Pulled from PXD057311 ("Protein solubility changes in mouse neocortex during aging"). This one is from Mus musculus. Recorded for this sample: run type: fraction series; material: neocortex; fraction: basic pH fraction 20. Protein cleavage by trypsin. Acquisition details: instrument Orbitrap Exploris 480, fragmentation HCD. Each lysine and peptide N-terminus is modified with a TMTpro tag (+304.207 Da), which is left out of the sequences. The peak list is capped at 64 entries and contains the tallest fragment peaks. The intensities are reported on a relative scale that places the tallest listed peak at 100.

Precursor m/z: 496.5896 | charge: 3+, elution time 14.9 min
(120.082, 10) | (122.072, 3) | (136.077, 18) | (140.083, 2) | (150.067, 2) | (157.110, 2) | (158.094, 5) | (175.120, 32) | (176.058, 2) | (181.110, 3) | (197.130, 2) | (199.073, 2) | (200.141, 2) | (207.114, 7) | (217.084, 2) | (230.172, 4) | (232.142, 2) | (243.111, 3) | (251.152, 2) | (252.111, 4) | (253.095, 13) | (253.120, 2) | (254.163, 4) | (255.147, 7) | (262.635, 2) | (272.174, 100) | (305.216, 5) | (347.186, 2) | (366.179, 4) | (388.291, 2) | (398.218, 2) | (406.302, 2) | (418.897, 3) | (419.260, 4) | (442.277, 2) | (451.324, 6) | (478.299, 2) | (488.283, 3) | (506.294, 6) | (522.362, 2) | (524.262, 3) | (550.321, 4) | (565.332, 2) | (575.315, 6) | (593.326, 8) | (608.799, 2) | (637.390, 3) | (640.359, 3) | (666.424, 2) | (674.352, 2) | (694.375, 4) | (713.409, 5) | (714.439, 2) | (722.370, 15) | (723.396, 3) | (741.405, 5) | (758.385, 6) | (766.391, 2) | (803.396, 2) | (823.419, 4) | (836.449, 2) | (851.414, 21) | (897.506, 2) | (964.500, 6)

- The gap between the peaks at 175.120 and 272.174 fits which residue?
  The two peaks differ by 97.054; this matches proline (P), residue mass 97.053.

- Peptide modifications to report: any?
  No, there is none to report.

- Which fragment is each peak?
  272.174 [y2]; 175.120 [y1]; 851.414 [b6]; 722.370 [b5]; 253.095 [int. HD]; 593.326 [b4]; 255.147 [y2-NH3]; 575.315 [b4-H2O]; 964.500 [b7]; 506.294 [b3]; 305.216 [intact tag]; 158.094 [y1-NH3]; 419.260 [b2]; 823.419 [a6]; 366.179 [int. LHD]; 254.163 [y2-H2O]; 694.375 [a5]; 488.283 [b3-H2O]; 524.262 [y4]; 262.635 [y4^2]; 565.332 [a4]; 766.391 [y6]; 251.152 [int. LH]; 217.084 [int. SE]; 157.110 [y1-H2O]; 608.799 [b9^2]; 199.073 [int. SE-H2O]; 478.299 [a3]

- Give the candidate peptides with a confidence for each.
  GGSSEELHDPR
Reliability: 99%
Alternatives: none found

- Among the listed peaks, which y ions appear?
  y1, y2, y4 and y6.

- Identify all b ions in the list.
  b2, b3, b4, b5, b6, b7 and b9.

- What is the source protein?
  Isoform 2 of Hepatoma-derived growth factor-related protein 2 (Hdgfl2, Q3UMU9-2), residues 625 to 635.

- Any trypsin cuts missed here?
  No missed cleavages.